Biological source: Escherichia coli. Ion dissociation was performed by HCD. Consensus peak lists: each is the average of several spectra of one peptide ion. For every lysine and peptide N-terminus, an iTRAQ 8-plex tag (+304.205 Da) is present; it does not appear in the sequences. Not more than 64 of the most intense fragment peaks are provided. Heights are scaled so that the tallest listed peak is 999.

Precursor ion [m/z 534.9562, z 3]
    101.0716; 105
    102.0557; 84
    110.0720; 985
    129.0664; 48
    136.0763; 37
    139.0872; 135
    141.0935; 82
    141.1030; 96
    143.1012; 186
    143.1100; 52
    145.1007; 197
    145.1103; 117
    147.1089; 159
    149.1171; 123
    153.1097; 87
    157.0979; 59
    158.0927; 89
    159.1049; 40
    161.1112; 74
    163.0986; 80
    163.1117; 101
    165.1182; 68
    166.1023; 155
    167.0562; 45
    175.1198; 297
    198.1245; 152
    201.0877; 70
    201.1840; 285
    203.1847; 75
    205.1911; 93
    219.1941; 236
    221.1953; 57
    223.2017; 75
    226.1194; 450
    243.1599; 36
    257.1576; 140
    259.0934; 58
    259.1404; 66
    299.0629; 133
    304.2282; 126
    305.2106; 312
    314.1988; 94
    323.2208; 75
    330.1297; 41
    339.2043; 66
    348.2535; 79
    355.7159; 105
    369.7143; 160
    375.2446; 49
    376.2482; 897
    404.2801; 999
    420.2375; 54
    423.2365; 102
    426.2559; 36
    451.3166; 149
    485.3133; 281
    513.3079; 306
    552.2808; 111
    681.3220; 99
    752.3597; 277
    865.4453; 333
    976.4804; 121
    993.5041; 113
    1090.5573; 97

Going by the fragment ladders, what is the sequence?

The precursor's neutral mass is 1601.847 Da, given m/z 534.9562 and charge 3+.

Take water plus a proton (19.018) as the start and read the y series from the C-terminus:
y1 175.1198: +156.1020 = R
y3 423.2365: +248.1167 = a gap that may be F + T (this step gives no order)
y4 552.2808: +129.0443 = E
y5 681.3220: +129.0412 = E
y6 752.3597: +71.0377 = A
y7 865.4453: +113.0856 = L/I
y8 993.5041: +128.0588 = Q
y9 1090.5573: +97.0532 = P
What remains between the final y ion and the whole peptide (MH+)? 512.30 = a gap that may be A + H, after taking off the terminal +304.21 (this step gives no order)

Starting from a proton (1.007), the b series reads from the N-terminus:
b1 376.2482: +375.2409 = A with the terminal +304.21
b2 513.3079: +137.0597 = H

Result: AHPQLAEE[gap 248.1167]R, incomplete where a mass is shown. L stands for leucine or isoleucine, which have the same mass.

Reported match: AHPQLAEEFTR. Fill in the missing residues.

Gap 248.1167 -> FT (248.116)
Calculated mass 1601.847 Da; observed 1601.847 Da.

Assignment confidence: 99%
Matched peaks:
175.1198	y1
423.2365	y3
552.2808	y4
681.3220	y5
752.3597	y6
865.4453	y7
993.5041	y8
1090.5573	y9
376.2482	b1
513.3079	b2
257.1576	b2^2
369.7143	b4^2
426.2559	b5^2
158.0927	y1-NH3
259.1404	y2-NH3
976.4804	y8-NH3
348.2535	a1
485.3133	a2
198.1245	internal PQ-CO
201.0877	internal AE
226.1194	internal PQ
259.0934	internal EE
330.1297	internal AEE
339.2043	internal PQL
101.0716	Imm-Q
102.0557	Imm-E
110.0720	Imm-H
305.2106	whole tag